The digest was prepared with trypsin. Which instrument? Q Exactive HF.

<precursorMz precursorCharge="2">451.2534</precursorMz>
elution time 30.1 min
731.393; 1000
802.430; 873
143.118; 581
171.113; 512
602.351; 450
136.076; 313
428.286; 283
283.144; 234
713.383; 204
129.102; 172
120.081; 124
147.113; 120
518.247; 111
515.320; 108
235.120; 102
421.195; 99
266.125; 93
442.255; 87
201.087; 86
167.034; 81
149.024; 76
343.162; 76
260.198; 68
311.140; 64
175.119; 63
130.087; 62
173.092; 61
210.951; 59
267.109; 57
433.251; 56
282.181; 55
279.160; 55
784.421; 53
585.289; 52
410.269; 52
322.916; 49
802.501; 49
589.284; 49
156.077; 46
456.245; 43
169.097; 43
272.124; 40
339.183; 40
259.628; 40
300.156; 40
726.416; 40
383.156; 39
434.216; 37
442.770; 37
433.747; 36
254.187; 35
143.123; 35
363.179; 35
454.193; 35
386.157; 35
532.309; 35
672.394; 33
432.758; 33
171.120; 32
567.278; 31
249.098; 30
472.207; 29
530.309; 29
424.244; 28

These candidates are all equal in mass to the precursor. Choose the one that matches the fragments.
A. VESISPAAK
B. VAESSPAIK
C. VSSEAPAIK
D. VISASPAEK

B, sequence VAESSPAIK.

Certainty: 99%
Fragment annotation: y1-H2O = 129.102, y1-NH3 = 130.087, a2 = 143.118, y1 = 147.113, internal-PA = 169.097, b2 = 171.113, internal-AE-CO = 173.092, internal-AE = 201.087, y2 = 260.198, internal-SSP = 272.124, internal-PAI = 282.181, b3 = 300.156, internal-SSPA = 343.162, y4 = 428.286, y5 = 515.320, y6 = 602.351, y7-H2O = 713.383, y7 = 731.393, y8-H2O = 784.421, y8 = 802.430